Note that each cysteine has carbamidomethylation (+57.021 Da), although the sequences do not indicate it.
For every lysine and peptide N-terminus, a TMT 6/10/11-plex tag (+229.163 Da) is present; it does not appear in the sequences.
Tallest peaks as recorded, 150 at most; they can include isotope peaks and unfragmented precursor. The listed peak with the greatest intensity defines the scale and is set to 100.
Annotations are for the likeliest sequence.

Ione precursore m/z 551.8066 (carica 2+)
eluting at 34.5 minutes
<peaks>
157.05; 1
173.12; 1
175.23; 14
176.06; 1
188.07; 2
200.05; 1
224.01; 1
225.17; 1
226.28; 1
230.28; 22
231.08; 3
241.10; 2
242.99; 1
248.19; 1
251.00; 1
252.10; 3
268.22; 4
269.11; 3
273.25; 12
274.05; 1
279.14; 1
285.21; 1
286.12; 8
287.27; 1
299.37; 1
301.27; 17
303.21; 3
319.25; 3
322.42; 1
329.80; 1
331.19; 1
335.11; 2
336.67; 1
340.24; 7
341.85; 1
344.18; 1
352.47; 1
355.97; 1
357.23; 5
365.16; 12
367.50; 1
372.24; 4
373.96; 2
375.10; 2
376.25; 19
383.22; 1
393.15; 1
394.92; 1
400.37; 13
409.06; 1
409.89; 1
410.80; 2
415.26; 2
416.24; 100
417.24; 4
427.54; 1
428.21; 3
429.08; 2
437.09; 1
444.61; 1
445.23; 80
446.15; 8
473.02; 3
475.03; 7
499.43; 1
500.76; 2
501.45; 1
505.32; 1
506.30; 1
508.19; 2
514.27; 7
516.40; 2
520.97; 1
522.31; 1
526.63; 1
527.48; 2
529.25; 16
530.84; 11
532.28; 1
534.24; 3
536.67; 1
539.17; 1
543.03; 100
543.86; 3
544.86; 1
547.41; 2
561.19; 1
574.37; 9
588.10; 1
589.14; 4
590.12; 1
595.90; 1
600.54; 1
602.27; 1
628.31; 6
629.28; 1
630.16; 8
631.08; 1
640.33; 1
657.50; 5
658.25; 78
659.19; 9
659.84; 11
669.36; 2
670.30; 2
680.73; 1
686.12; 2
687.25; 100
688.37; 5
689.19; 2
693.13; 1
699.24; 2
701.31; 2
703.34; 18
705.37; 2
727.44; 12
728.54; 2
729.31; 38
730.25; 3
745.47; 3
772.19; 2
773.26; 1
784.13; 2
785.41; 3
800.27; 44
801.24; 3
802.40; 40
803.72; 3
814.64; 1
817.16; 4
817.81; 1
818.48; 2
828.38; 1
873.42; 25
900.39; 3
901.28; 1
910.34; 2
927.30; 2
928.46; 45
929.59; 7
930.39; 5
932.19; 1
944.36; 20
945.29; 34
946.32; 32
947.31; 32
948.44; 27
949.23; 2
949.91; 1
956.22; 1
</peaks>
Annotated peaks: 175.23 y1, 303.21 y2, 445.23 y4, 574.37 y5, 687.25 y6, 802.40 y7, 301.27 b1, 416.24 b2, 529.25 b3, 658.25 b4, 729.31 b5, 800.27 b6, 928.46 b7, 286.12 y2-17, 357.23 y3-17, 428.21 y4-17, 670.30 y6-17, 785.41 y7-17, 273.25 a1, 543.03 prec-18^2, 417.24 b2 iso1, 446.15 y4 iso1, 659.19 b4 iso1, 688.37 y6 iso1, 730.25 b5 iso1, 801.24 b6 iso1, 929.59 b7 iso1
Putative IDs:
1) ADLEAAQR	0.99
PTMs: only the fixed ones
Calculated monoisotopic mass: 1101.5981 Da
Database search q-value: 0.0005
Observed mass: 1101.599 Da
Stretches of unproven order: none

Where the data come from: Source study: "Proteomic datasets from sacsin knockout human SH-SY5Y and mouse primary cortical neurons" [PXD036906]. organism=Mus musculus. Digestion protease: trypsin. The peptide ions were fragmented by CID. Fragment masses are of low resolution, good to about 0.5 m/z.